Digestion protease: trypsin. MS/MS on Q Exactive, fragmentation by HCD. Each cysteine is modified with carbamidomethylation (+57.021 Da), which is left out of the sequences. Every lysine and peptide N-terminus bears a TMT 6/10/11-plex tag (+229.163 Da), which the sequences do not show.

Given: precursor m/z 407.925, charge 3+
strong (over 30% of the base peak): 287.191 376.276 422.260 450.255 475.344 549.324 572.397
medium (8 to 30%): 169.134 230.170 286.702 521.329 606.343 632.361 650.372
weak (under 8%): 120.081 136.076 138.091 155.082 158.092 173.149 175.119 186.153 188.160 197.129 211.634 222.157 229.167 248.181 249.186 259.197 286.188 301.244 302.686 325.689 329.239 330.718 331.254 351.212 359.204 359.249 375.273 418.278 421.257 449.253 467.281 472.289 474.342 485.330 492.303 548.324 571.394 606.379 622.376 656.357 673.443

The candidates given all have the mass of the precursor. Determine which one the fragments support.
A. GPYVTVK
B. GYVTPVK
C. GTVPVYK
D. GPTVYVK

Best fit: B

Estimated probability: 99%
Assigned peaks:
  136.076 imm. Y
  169.134 PV-CO internal
  197.129 PV internal
  230.170 whole tag
  259.197 a1+
  286.702 y3++
  287.191 b1+
  359.249 y1-NH3+
  376.276 y1+
  422.260 a2+
  450.255 b2+
  475.344 y2+
  521.329 a3+
  549.324 b3+
  572.397 y3+
  622.376 a4+
  632.361 b4-H2O+
  650.372 b4+
  673.443 y4+